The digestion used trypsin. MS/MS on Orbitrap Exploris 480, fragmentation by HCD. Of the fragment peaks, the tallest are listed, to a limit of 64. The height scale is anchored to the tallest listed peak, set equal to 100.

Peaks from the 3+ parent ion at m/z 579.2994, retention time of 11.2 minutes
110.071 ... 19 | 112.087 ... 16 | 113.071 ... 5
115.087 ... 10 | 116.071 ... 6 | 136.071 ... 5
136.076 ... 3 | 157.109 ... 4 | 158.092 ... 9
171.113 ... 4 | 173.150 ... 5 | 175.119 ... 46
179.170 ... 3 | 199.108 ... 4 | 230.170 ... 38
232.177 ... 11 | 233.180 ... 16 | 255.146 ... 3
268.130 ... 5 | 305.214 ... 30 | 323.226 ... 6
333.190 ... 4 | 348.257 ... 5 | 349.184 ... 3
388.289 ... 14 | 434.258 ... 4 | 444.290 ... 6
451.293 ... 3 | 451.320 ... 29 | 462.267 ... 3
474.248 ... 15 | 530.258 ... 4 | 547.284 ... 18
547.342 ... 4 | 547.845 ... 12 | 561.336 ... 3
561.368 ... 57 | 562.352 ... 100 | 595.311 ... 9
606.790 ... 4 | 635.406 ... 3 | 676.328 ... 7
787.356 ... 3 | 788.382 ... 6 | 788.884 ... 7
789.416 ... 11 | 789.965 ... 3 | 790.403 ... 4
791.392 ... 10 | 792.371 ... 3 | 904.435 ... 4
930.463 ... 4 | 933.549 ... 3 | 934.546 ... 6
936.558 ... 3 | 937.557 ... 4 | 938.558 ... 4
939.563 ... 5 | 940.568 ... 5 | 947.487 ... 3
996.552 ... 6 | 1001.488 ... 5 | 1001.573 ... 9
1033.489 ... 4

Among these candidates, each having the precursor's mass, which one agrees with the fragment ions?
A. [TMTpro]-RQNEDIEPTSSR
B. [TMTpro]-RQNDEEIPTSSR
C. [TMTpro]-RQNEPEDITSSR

Answer: A ([TMTpro]-RQNEDIEPTSSR). The matched b and y ions number 10 for A, 8 for B and 4 for C.

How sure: secure, 99%
Ions assigned: y1 (175.119), intact tag (305.214), y5 (547.284), imm R-NH3 (112.087), b5 2+ (474.248), y7 (789.416), b7 2+ (595.311), y1-NH3 (158.092), y6 (676.328), y1-H2O (157.109), b5-NH3 (930.463), y8 (904.435), y5-NH3 (530.258), y9 (1033.489), y3 (349.184), b5 (947.487)